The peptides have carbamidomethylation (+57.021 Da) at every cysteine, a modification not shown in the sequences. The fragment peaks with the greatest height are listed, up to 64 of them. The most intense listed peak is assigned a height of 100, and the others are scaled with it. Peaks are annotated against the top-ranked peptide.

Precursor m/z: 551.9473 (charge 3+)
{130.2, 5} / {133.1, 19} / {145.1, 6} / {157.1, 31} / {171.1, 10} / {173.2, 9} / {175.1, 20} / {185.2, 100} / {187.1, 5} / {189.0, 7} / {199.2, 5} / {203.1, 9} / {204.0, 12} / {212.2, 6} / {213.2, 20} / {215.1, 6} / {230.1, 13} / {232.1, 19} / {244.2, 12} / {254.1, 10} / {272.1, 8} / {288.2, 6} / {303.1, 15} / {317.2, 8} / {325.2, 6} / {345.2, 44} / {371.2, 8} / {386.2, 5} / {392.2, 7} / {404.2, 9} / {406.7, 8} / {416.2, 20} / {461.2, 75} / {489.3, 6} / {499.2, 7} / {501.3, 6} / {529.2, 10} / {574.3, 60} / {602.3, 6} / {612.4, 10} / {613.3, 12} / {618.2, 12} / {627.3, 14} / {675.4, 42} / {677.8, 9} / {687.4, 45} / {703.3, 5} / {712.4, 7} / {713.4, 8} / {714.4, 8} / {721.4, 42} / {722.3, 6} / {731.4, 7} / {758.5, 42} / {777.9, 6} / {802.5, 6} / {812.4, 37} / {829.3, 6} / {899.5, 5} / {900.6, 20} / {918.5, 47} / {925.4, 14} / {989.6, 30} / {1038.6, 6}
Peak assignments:
* 175.1 = y1
* 392.2 = y3
* 618.2 = y5
* 675.4 = y6
* 812.4 = y7
* 406.7 = y7^2+
* 925.4 = y8
* 1038.6 = y9
* 627.3 = y12^2+
* 677.8 = y13^2+
* 721.4 = y14^2+
* 777.9 = y15^2+
* 213.2 = b2
* 529.2 = b6
* 157.1 = y1-18
* 317.2 = y2-18
* 731.4 = b15-18^2+
* 185.2 = a2
* 272.1 = a3
* 501.3 = a6
Call: VISTAGSLLHGPEGCR [99%]
Molecular formula: C69H116N22O23S | Monoisotopic mass: 1652.8304 Da | Precursor mass error: -6.3 ppm | Explained intensity: 37% | Backbone bonds with an ion: 12 of 15 | Measured neutral mass: 1652.820 Da

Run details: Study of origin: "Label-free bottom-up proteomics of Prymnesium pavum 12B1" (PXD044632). Species sampled: Prymnesium parvum. Conditions of this sample: strain: 12B1; material: lyophilized cell pellet; extract: tryptic peptides (urea/SDS lysate). Digest: trypsin. Mass spectrometer: Orbitrap Fusion. Fragmentation method: HCD. MS2 resolution: low (0.5 m/z tolerance).